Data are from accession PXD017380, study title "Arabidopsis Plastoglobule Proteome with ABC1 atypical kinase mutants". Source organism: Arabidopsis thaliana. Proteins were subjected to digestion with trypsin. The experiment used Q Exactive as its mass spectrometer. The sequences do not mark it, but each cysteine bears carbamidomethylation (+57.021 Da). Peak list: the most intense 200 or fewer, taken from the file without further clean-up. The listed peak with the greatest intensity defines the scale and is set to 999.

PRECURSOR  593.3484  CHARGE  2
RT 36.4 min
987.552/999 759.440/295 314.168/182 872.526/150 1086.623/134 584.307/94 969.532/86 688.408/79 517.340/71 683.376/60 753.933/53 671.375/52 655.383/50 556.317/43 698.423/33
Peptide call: VVDLIDDRIK
Match probability: 90%
Formula: C52H92N14O17; Cleavages seen: 4 of 9; Stretches of unproven order: I5-K10
Interpreted peaks: 759.440 -> y6, 872.526 -> y7, 969.532 -> y8-H2O, 987.552 -> y8, 1086.623 -> y9